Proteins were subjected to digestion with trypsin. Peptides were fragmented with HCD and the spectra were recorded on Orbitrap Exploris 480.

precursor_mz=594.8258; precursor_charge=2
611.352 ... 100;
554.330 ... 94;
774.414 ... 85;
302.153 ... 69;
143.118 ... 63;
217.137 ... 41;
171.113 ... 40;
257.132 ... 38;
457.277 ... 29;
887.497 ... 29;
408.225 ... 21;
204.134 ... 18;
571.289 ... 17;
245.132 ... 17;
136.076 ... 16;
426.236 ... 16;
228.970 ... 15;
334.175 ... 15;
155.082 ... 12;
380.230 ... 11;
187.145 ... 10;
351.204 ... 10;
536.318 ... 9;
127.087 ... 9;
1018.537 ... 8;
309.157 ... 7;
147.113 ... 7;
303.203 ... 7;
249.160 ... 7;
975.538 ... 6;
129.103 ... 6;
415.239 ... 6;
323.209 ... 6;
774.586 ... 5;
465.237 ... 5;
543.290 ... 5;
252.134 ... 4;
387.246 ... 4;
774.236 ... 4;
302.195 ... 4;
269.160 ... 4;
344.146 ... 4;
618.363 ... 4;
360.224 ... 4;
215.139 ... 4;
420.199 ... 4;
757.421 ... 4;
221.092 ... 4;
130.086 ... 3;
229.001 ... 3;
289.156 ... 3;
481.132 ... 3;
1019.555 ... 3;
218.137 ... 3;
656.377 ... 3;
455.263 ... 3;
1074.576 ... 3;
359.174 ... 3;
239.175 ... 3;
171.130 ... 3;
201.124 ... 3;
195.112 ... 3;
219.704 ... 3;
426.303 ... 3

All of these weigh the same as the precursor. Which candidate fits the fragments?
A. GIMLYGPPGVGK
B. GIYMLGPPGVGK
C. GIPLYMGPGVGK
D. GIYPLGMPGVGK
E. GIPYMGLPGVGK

(A)

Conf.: almost certain
Explained peaks:
147.113 y1 +K
204.134 y2 +G
303.203 y3 +V
360.224 y4 +G
457.277 y5 +P
554.330 y6 +P
611.352 y7 +G
774.414 y8 +Y
887.497 y9 +L
1018.537 y10 +M
171.113 b2 +GI
302.153 b3 +M
415.239 b4 +L
129.103 y1-H2O
130.086 y1-NH3
143.118 a2
127.087 int. GP-CO
155.082 int. GP
195.112 int. PP
217.137 int. IM-CO
221.092 int. YG
245.132 int. IM
252.134 int. GPP
309.157 int. GPPG
334.175 int. LYG
351.204 int. PPGV
408.225 int. PPGVG
136.076 immonium Y